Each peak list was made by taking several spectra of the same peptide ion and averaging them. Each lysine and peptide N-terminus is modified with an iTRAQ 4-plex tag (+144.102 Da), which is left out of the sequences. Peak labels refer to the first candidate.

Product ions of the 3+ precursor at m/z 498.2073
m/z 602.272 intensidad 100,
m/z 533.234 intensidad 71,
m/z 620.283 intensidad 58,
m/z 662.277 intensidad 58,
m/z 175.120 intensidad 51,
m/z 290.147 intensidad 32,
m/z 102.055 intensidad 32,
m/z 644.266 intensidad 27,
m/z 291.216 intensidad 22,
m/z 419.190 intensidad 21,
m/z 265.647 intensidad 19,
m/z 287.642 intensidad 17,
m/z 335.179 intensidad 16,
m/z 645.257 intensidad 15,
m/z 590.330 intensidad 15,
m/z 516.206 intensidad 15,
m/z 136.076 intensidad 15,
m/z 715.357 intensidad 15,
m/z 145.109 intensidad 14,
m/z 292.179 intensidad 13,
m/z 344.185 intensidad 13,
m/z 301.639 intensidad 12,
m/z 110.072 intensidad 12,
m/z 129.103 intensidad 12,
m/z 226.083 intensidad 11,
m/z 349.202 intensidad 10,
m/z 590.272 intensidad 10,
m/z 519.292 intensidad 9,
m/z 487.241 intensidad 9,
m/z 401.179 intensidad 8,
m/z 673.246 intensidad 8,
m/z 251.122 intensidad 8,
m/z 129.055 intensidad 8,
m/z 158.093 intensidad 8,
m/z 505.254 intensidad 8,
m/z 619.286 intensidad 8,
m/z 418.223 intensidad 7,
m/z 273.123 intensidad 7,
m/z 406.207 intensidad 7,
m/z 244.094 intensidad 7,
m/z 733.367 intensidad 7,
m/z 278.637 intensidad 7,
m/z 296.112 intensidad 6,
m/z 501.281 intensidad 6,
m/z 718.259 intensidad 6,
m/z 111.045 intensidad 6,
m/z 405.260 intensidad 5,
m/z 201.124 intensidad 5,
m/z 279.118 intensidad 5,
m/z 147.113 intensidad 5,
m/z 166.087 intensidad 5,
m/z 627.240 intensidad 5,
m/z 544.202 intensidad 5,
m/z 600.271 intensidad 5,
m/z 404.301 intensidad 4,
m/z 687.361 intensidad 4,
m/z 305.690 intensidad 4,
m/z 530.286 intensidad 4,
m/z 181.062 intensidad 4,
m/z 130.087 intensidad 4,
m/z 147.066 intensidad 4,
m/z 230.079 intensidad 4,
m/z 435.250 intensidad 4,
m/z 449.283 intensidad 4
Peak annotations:
175.120 y1 +R
290.147 y2 +D
419.190 y3 +E
533.234 y4 +N
662.277 y5 +E
292.179 b1 +F
349.202 b2 +G
718.259 b5 +SS(ph)D
158.093 y1-NH3
273.123 y2-NH3
401.179 y3-H2O
516.206 y4-NH3
644.266 y5-H2O
418.223 b3-H2O
505.254 b4-H3PO4
620.283 b5-H3PO4
733.367 b6-H3PO4
226.083 internal EN-H2O
244.094 internal EN
102.055 Imm-E
145.109 cleaved tag
ID: FGSS(ph)DIENEDR
Reliability: likely
Not ruled out: FGS(ph)SDIENEDR - long shot

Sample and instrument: The analysed material came from Plasmodium falciparum. The spectra were recorded with HCD fragmentation.